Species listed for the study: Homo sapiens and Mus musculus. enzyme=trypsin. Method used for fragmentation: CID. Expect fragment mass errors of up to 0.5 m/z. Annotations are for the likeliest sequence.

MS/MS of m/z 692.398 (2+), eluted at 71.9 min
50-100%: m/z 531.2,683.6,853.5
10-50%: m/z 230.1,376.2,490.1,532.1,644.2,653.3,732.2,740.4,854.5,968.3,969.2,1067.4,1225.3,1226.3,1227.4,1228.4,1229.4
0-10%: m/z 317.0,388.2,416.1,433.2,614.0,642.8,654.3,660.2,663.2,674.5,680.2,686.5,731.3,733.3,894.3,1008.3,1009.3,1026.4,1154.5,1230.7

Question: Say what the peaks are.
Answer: 376.2 y1 +K[TMT6plex], 490.1 y2 +N, 653.3 y3 +Y, 740.4 y4 +S, 853.5 y5 +L, 968.3 y6 +D, 1067.4 y7 +V, 317.0 b1 +[TMT6plex]-S, 416.1 b2 +V, 531.2 b3 +D, 644.2 b4 +L, 731.3 b5 +S, 894.3 b6 +Y, 1008.3 b7 +N, 388.2 a2, 683.6 precursor-H2O^2, 532.1 b3 isotope, 654.3 y3 isotope, 854.5 y5 isotope, 1009.3 b7 isotope

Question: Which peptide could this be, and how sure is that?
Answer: [TMT6plex]-SVDLSYNK[TMT6plex]
Probability: 99%